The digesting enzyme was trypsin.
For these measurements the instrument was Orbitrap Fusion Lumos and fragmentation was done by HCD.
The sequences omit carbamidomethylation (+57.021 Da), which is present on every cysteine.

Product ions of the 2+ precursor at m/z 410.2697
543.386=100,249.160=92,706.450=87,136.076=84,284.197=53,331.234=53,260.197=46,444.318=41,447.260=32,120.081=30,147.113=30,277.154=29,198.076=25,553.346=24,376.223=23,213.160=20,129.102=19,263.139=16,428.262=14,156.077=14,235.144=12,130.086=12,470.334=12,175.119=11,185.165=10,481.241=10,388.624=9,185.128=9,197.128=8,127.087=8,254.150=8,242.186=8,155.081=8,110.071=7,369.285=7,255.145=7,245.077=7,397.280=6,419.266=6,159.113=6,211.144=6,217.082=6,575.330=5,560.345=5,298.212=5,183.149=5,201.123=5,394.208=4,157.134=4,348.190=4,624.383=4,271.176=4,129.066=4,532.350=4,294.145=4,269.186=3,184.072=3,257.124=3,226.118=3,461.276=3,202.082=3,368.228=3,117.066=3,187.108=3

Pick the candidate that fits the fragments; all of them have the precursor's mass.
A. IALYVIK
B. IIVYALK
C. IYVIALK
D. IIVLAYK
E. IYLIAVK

IYVIALK (C). Looking at matched b and y ions, we get 7 for A, 5 for B, 9 for C, 2 for D and 4 for E.

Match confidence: near certain
Explained peaks:
y5	543.386
a2	249.160
y6	706.450
imm. Y	136.076
internal VIA	284.197
y3	331.234
y2	260.197
y4	444.318
internal YVIA	447.260
y1	147.113
b2	277.154
b3	376.223
internal VI	213.160
y1-H2O	129.102
internal YV	263.139
internal YV-CO	235.144
y1-NH3	130.086
internal VI-CO	185.165
internal IA	185.128
y2-H2O	242.186
internal VIAL	397.280
b5	560.345
internal IAL	298.212
internal IA-CO	157.134
a5	532.350